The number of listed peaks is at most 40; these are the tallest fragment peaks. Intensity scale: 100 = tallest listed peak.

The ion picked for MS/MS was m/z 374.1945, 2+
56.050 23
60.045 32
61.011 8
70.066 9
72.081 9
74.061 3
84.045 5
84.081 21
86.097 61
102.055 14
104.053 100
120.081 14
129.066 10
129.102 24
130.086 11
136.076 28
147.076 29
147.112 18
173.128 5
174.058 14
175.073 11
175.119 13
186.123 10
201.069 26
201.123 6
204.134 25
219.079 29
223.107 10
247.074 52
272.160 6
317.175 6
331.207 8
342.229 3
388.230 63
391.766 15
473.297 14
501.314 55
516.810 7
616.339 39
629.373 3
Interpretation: MDLGGVR (prob. 99%)
Modified residues: none | Elemental formula: C30H54N10O10S | Calculated monoisotopic mass: 746.3745 Da | Explained intensity: 51% | Bond coverage: 5 of 6 | Protein match: non-specific serine/threonine protein kinase (PSYICH_LOCUS4557, A0A9P0CR31) | Taxon: Psylliodes chrysocephalus
Assigned peaks: 175.12 is y1, 331.21 is y3, 388.23 is y4, 501.31 is y5, 616.34 is y6, 247.07 is b2, 219.08 is a2, 72.08 is imm V, 86.10 is imm L/I, 104.05 is imm M

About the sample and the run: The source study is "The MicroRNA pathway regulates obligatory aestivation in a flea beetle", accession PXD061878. The sample was prepared from Psylliodes chrysocephalus. Recorded for this sample: material: whole body, adult females (pool of 4). Cleaved with trypsin. The fragmentation method was HCD, and the measurements were made on Q Exactive.